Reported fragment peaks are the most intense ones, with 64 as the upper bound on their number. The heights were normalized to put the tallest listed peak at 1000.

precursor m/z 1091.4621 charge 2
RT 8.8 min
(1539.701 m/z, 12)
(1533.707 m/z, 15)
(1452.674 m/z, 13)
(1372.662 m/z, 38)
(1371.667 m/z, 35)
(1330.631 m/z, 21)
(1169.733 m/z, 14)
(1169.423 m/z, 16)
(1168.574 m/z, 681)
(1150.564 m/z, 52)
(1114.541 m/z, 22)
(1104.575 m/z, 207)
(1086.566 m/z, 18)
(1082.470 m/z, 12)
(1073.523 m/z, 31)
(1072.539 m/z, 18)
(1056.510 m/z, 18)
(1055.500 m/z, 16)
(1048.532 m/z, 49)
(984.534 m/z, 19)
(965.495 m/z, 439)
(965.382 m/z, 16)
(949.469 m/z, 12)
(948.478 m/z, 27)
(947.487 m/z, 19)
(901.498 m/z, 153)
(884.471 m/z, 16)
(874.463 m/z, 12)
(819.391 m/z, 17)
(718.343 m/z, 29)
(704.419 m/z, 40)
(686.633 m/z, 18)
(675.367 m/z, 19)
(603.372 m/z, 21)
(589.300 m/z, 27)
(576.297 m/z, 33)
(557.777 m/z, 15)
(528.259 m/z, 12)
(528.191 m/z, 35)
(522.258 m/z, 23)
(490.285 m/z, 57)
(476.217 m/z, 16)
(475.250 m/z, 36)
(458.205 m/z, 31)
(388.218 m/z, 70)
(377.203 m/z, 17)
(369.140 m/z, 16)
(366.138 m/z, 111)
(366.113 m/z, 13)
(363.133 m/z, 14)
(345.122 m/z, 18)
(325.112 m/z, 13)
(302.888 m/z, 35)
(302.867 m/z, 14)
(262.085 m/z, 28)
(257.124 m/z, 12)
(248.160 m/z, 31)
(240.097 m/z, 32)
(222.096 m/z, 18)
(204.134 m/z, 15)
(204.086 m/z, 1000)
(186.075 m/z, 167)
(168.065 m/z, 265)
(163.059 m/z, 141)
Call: N(HexNAc2Hex5)M(ox)TILETK
Confidence: fairly high
Runners-up: none close
Calculated mass: 2180.9128 Da
Source protein: Laminin subunit alpha-2 (Lama2, Q60675)
Residues: 1806-1813
Taxon: Mus musculus
Stretches of unproven order: N1-M2
Labelled peaks:
HexNAc-2H2O: 168.065
HexNAc-H2O: 186.075
HexNAc: 204.086
y2: 248.160
b2: 262.085
b3-H2O: 345.122
b3: 363.133
HexHexNAc: 366.138
y3: 377.203
b4-H2O: 458.205
b4: 476.217
y4: 490.285
Hex2HexNAc: 528.191
b5: 589.300
y5: 603.372
y6: 704.419
b6: 718.343
b7: 819.391
Y0: 965.495
Y1: 1168.574
Y2: 1371.667
Y2 iso1: 1372.662
Y3: 1533.707

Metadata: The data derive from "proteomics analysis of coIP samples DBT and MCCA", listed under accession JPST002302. The sample was obtained from Mus musculus. Sample details: genotype: wild type; treatment: anti-MCCA antibody pull-down. Protein digestion was performed with trypsin. How were the spectra acquired? On Q Exactive, using HCD.